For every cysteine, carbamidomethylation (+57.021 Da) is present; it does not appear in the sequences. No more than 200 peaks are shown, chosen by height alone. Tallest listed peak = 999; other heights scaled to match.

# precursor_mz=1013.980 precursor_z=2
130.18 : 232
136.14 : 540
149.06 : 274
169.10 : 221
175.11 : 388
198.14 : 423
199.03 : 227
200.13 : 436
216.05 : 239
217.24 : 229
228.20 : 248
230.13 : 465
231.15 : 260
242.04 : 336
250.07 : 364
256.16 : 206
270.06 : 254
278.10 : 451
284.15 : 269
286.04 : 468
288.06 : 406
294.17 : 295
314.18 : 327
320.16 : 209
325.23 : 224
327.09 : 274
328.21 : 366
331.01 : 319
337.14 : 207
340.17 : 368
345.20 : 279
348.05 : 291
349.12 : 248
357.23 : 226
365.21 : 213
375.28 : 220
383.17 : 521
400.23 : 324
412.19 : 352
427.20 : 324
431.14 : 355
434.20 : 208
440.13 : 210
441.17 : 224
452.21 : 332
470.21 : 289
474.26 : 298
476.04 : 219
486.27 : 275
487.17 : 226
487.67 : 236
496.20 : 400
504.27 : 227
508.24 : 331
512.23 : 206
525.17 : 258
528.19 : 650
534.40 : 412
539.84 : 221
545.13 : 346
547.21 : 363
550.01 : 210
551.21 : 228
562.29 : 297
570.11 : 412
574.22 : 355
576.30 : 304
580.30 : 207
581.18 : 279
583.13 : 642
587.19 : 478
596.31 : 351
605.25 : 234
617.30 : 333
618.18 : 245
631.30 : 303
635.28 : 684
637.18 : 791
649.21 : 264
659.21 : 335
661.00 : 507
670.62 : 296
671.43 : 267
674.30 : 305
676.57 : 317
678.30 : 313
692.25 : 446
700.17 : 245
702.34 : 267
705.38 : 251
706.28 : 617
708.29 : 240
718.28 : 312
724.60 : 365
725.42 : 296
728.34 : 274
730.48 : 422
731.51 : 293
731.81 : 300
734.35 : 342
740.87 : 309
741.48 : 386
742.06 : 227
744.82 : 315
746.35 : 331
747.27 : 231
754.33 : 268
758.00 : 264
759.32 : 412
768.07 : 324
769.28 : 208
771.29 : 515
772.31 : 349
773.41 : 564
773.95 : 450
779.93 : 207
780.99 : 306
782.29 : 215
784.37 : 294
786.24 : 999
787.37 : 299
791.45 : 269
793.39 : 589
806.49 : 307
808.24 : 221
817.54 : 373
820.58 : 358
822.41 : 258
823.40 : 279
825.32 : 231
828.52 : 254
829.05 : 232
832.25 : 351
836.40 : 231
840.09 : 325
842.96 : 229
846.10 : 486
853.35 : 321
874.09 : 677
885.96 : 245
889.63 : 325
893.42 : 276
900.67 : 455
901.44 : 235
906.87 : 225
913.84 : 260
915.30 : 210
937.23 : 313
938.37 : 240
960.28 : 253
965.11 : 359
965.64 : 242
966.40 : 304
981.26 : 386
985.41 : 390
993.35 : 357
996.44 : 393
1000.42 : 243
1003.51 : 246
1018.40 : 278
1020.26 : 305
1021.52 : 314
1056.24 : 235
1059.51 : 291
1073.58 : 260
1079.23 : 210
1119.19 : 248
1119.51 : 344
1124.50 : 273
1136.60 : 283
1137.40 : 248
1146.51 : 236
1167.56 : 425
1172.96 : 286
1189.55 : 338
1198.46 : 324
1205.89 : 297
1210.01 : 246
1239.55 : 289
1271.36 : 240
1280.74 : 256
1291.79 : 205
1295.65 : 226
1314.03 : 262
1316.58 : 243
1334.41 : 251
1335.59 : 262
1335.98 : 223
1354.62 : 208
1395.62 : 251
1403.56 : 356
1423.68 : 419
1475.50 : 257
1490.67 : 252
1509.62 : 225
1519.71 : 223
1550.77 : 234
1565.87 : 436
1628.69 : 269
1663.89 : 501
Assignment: NYSPGLDLFTVNGDHSYK
Confidence: 90%
Calculated monoisotopic mass: 2025.9432 Da
Matched intensity: 9%
Bonds covered: 11 of 17
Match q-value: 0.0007
Taxon: Trichodesmium erythraeum
Neutral mass: 2025.945 Da
Marked peaks: imm. Y 136.14; a2+ 250.07; b2+ 278.10; a3+ 337.14; b3-NH3+ 348.05; b3+ 365.21; a4+ 434.20; y4+ 534.40; y5+ 649.21; y6+ 706.28; y7+ 820.58; y9+ 1020.26; y10+ 1167.56; y11+ 1280.74; y12+ 1395.62; y14+ 1565.87

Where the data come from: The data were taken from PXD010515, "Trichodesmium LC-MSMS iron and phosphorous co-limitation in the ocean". The sample is from Trichodesmium erythraeum IMS101. Sample details: strain: IMS101. Protein digestion was performed with trypsin. MS/MS acquired on Orbitrap Fusion. Low-resolution MS/MS; allow 0.5 m/z on fragment masses.